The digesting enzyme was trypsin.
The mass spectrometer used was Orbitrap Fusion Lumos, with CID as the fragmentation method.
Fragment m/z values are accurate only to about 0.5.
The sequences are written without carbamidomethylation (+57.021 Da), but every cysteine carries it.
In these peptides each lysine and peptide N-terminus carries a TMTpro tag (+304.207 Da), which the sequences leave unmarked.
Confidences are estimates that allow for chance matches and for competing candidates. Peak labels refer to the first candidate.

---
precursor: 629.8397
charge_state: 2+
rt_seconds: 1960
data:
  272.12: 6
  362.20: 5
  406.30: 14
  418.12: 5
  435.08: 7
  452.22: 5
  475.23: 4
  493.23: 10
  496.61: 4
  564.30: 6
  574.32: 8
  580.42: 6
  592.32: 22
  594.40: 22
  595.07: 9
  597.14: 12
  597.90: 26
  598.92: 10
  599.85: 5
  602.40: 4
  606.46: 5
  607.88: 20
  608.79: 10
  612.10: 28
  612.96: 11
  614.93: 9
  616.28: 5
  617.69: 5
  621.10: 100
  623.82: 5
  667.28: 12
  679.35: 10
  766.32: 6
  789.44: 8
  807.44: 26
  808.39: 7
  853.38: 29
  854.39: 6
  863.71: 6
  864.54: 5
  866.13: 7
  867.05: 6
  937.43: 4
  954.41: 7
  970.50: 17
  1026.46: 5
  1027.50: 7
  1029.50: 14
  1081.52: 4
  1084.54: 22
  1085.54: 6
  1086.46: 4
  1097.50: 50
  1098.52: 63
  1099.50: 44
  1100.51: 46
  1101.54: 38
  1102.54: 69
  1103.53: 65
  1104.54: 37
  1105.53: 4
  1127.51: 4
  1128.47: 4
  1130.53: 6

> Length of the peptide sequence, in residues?
Residues: 8.

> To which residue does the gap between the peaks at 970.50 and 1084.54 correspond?
The spacing of 114.04 matches asparagine (N), whose residue mass is 114.04.

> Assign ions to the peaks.
452.22 y(3) +YNR; 667.28 y(5) +SQ; 766.32 y(6) +V; 853.38 y(7) +S; 406.30 b(1) +T; 493.23 b(2) +S; 592.32 b(3) +V; 679.35 b(4) +S; 807.44 b(5) +Q; 970.50 b(6) +Y; 1084.54 b(7) +N; 272.12 y(2)-NH3; 435.08 y(3)-NH3; 475.23 b(2)-H2O; 574.32 b(3)-H2O; 789.44 b(5)-H2O; 564.30 a(3); 621.10 precursor-H2O(2+); 808.39 b(5) isotope; 854.39 y(7) isotope; 1085.54 b(7) isotope

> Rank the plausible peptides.
TSVSQYNR
Est. probability: 0.99

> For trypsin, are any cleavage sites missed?
No.

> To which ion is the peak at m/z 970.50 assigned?
What appears at m/z 970.50 is b(6), namely the first 6 residues (TSVSQY), charge 1+.

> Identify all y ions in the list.
y3, y5, y6 and y7.

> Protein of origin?
Dedicator of cytokinesis 11 (Dock11, A0A0G2JV16), residues 1279 to 1286.